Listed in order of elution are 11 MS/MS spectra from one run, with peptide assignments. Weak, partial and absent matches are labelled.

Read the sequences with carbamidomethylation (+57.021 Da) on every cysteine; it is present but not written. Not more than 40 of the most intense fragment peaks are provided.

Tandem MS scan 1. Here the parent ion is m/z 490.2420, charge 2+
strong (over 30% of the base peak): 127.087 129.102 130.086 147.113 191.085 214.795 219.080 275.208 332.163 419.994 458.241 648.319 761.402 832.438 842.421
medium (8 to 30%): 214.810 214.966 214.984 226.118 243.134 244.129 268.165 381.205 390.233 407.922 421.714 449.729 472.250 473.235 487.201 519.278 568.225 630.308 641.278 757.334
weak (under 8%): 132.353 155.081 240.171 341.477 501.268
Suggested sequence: M(ox)ALEEDKK
Confidence: confident
Cleavages seen: 7 of 7
Protein: ATP-citrate synthase (ATP-citrate (Pro-S-)-lyase) (NAMH_0713, B9L916)
Residues: 434-441
Residues the ladder does not order: none
Peak identities: y1-H2O 129.10, y1-NH3 130.09, y1 147.11, b2-CH4SO 155.08, a2 191.09, b2 219.08, LE internal 243.13, DK internal 244.13, b3-CH4SO 268.17, y2 275.21, b3 332.16, y6++ 381.21, y3 390.23, precursor-CH4SO++ 458.24, LEED internal 487.20, y4-H2O 501.27, y4 519.28, y5-H2O 630.31, b6-CH4SO 641.28, y5 648.32, y6 761.40, y7 832.44

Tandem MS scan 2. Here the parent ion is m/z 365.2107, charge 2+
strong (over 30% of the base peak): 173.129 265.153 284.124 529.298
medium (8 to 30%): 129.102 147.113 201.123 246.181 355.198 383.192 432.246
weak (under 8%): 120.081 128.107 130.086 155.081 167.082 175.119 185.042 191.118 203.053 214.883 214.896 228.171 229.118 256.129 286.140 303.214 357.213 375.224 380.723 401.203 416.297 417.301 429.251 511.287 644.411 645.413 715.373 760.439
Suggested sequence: (pyro)-QTLIGSK
Confidence: possible
Peak identities: y1-H2O 129.10, y1-NH3 130.09, y1 147.11

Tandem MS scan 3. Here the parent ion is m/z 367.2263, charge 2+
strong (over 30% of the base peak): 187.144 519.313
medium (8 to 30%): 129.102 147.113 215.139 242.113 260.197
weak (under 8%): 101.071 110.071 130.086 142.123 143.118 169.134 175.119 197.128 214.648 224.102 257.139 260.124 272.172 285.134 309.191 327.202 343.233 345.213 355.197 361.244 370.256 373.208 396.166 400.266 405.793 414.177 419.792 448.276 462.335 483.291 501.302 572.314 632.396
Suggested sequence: TIASTIK
Confidence: confident
Cleavages seen: 6 of 6
Protein: Protein translocase subunit SecD (secD, B9L684)
Residues: 61-67
Residues the ladder does not order: none
Peak identities: y1-H2O 129.10, y1-NH3 130.09, y1 147.11, a2 187.14, b2-H2O 197.13, b2 215.14, AST-H2O internal 242.11, AST internal 260.12, y2 260.20, y3-H2O 343.23, a4 345.21, b4-H2O 355.20, y3 361.24, b4 373.21, y4 448.28, y5-H2O 501.30, y5 519.31, y6 632.40

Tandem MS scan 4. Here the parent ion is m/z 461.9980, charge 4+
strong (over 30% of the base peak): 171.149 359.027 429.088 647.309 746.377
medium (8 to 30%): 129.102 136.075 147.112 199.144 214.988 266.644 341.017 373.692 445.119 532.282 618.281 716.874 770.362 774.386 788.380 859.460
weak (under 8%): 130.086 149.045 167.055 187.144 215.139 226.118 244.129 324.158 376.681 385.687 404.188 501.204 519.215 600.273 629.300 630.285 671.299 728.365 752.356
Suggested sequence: VVVDKENTTIVDGRGDK
Confidence: confident
Cleavages seen: 8 of 16
Protein: Chaperonin GroEL (groEL, B9L698)
Residues: 324-340
Residues the ladder does not order: K5-T9, G13-D16
Peak identities: y1-H2O 129.10, y1-NH3 130.09, y1 147.11, a2 171.15, TI-CO internal 187.14, b2 199.14, TI internal 215.14, y2-H2O 244.13, y5++ 266.64, y6++ 324.16, y7++ 373.69, y5 532.28, y6-H2O 629.30, y6-NH3 630.29, y6 647.31, y13++ 716.87, y7-H2O 728.37, y7 746.38, y14++ 774.39, y8 859.46

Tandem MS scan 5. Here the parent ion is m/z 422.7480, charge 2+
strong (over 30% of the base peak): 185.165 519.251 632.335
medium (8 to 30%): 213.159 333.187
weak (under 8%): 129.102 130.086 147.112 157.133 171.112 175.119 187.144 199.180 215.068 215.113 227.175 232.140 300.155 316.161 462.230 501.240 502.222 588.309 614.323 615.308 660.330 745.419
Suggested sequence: VILGETGR
Confidence: confident
Cleavages seen: 7 of 7
Protein: NADH-ubiquinone oxidoreductase (NAMH_1421, B9L625)
Residues: 272-279
Residues the ladder does not order: none
Peak identities: LG internal 171.11, y1 175.12, a2 185.17, IL-CO internal 199.18, b2 213.16, y2-NH3 215.11, IL internal 227.18, y2 232.14, LGE internal 300.16, y3-NH3 316.16, y3 333.19, y4 462.23, y5-H2O 501.24, y5-NH3 502.22, y5 519.25, y6-H2O 614.32, y6-NH3 615.31, y6 632.34, y7 745.42

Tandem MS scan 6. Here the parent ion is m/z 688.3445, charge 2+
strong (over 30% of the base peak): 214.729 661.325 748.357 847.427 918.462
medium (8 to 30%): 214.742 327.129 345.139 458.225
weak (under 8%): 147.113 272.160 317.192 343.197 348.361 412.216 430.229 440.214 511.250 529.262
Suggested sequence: ADTGIAVSGATDAAR
Confidence: probable
Cleavages seen: 6 of 14
Protein: Plasma-membrane proton-efflux P-type ATPase (NAMH_0768, B9L963)
Residues: 623-637
Residues the ladder does not order: A1-G4, G9-D12, A13-R15
Peak identities: TGI internal 272.16, y3 317.19, b4-H2O 327.13, TGIA internal 343.20, b4 345.14, a5 430.23, b5-H2O 440.21, b5 458.23, b6-H2O 511.25, b6 529.26, y7 661.33, y8 748.36, y9 847.43, y10 918.46

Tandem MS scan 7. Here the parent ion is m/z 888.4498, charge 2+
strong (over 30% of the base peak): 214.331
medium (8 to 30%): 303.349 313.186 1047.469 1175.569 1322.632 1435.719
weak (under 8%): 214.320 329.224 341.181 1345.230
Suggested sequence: SPGVIFKQEEAQNSNK
Confidence: probable
Cleavages seen: 4 of 15
Protein: DNA-directed RNA polymerase subunit beta (rpoB, B9L7J6)
Residues: 155-170
Residues the ladder does not order: S1-V4, Q8-K16
Peak identities: a4 313.19, b4 341.18, y9 1047.47, y10 1175.57, y11 1322.63, y12 1435.72

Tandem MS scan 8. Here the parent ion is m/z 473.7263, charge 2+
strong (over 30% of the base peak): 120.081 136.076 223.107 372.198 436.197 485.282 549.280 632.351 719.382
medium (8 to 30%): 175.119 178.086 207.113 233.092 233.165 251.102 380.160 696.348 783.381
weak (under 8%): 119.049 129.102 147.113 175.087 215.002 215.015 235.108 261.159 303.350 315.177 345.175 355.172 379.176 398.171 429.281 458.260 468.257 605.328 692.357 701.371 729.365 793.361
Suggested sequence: YSFLGGM(ox)R
Confidence: confident
Cleavages seen: 6 of 7
Protein: NADH-quinone oxidoreductase subunit H (nuoH, B9L624)
Residues: 139-146
Residues the ladder does not order: G6-M7
Peak identities: immonium F 120.08, immonium Y 136.08, y1 175.12, SF-CO internal 207.11, a2 223.11, b2-H2O 233.09, FL-CO internal 233.17, SF internal 235.11, b2 251.10, FL internal 261.16, y3-CH4SO 315.18, y4-CH4SO 372.20, y3 379.18, b3-H2O 380.16, b3 398.17, y4 436.20, y5-CH4SO 485.28, y5 549.28, y6-CH4SO 632.35, y6 696.35, y7-CH4SO 719.38, y7 783.38

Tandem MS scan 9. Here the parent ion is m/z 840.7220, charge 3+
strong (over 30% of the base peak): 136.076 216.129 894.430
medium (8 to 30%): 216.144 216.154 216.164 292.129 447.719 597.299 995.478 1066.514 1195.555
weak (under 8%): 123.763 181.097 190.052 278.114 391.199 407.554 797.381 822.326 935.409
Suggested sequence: YQEETGNLYNLEATPAEGTTYR
Confidence: probable
Cleavages seen: 9 of 21
Protein: Anaerobic ribonucleoside-triphosphate reductase (nrdD, B9L713)
Residues: 553-574
Residues the ladder does not order: Y1-Q2, E3-N7, Y9-L11, A16-E17, G18-R22
Peak identities: immonium Y 136.08, YN internal 278.11, b2 292.13, NLY internal 391.20, y8++ 447.72, y5 597.30, y7 797.38, b7 822.33, y8 894.43, b8 935.41, y9 995.48, y10 1066.51, y11 1195.56

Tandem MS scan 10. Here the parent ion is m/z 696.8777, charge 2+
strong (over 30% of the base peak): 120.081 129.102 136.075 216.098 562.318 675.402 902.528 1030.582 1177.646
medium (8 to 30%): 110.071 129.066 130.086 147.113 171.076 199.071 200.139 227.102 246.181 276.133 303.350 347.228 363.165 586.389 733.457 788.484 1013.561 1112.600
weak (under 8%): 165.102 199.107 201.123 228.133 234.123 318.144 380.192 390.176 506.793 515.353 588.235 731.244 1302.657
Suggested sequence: TNFQNLLSQTVK
Confidence: confident
Cleavages seen: 9 of 11
Protein: Flagellar hook protein FlgE (flgE, B9L651)
Residues: 39-50
Residues the ladder does not order: T1-N2, S8-Q9
Peak identities: immonium F 120.08, y1-H2O 129.10, y1-NH3 130.09, y1 147.11, b2-NH3 199.07, NL-CO internal 200.14, LS internal 201.12, b2 216.10, NL internal 228.13, y2 246.18, FQ internal 276.13, y3 347.23, b3 363.17, NFQ internal 390.18, y9-H2O++ 506.79, y5 562.32, b5-NH3 588.24, y6 675.40, y7 788.48, y8 902.53, y9-NH3 1013.56, y9 1030.58, y10 1177.65

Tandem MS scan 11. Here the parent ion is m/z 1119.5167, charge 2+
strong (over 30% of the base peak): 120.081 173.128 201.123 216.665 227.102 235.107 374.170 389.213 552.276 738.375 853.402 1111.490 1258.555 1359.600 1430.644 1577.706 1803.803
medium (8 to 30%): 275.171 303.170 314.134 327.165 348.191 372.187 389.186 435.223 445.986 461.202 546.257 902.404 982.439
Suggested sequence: SLFSPEFATFEEDSVYNQK
Confidence: confident
Cleavages seen: 14 of 18
Protein: Argininosuccinate synthase (argG, B9LA09)
Residues: 359-377
Residues the ladder does not order: S1-L2, P5-E6, S14-V15, Q18-K19
Peak identities: immonium F 120.08, a2 173.13, b2 201.12, PE internal 227.10, FS internal 235.11, y2 275.17, SPE internal 314.13, b3 348.19, y3-NH3 372.19, PEF internal 374.17, y3 389.21, b4 435.22, FSPE internal 461.20, PEFAT internal 546.26, y4 552.28, y6 738.38, y7 853.40, y15++ 902.40, y8 982.44, y9 1111.49, y10 1258.56, y11 1359.60, y12 1430.64, y13 1577.71, y15 1803.80

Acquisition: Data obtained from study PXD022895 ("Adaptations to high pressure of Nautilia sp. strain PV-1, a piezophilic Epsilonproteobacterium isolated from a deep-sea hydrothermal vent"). Organism of origin: Nautilia sp. PV-1. The study examines how hydrostatic pressure affects protein expression in a piezophilic, thermophilic, chemolithoautotrophic deep-sea vent bacterium. Cells were grown in a high-pressure continuous culture at high pressure (20 MPa) and low pressure, and in low-pressure batch culture, and compared by label-free spectral-counting proteomics with two biological and two technical replicates. Experimental condition: strain: PV-1; material: cells; genome: NZ_CP026530. Cleaved with trypsin. The measurements were made on Q Exactive HF.